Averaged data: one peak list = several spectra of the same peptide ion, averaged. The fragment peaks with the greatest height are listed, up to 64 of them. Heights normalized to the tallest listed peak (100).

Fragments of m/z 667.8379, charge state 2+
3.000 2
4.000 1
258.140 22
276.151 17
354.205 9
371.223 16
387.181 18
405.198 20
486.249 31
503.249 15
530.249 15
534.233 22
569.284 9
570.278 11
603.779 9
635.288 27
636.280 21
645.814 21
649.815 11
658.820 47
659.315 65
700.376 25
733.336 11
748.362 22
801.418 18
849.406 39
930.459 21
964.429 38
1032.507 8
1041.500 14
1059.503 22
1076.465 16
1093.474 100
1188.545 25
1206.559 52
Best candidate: KLEDTLTEEEK
How sure: 99%
Elemental formula: C56H95N13O24
Explained peaks:
3.000 2 n/a
4.000 1 n/a
258.140 22 y2-18
276.151 17 y2
354.205 9 n/a
371.223 16 b3
387.181 18 y3-18
405.198 20 n/a
486.249 31 b4
503.249 15 n/a
530.249 15 b9^2
534.233 22 y4
569.284 9 b5-18
570.278 11 n/a
603.779 9 y10^2
635.288 27 n/a
636.280 21 n/a
645.814 21 n/a
649.815 11 n/a
658.820 47 precursor-18^2
659.315 65 precursor-17^2
700.376 25 b6
733.336 11 n/a
748.362 22 y6
801.418 18 b7
849.406 39 y7
930.459 21 b8
964.429 38 y8
1032.507 8 n/a
1041.500 14 b9-18
1059.503 22 b9
1076.465 16 n/a
1093.474 100 y9
1188.545 25 b10
1206.559 52 y10

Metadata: Source organism: Zea mays. Fragmentation: CID.